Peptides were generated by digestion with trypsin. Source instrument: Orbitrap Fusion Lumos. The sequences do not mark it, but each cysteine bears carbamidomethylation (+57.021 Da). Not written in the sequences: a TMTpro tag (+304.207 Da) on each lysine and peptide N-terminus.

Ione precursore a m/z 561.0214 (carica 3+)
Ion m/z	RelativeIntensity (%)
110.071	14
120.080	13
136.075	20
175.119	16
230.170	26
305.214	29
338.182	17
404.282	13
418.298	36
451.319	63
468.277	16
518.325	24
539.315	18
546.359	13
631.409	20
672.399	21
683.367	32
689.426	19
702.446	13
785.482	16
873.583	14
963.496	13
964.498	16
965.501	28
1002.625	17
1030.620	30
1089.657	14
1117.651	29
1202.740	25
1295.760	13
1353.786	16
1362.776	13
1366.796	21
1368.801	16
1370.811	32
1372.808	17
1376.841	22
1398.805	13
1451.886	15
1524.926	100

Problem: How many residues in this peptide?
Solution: 9 residues.

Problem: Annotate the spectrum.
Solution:
305.214  whole tag
451.319  y1
672.399  b3-NH3
689.426  b3
785.482  b4-NH3
1002.625  a6
1030.620  b6
1089.657  a7
1117.651  b7
1202.740  y8-H2O

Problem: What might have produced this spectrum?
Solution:
1. RVELVESLK | 99%

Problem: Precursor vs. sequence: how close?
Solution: The mass error is -0.4 ppm, as the calculated m/z is 561.0216.

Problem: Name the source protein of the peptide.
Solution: Lipid droplet-regulating VLDL assembly factor AUP1 (Aup1, P70295), residues 135 to 143.

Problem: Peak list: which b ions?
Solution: b3, b6 and b7.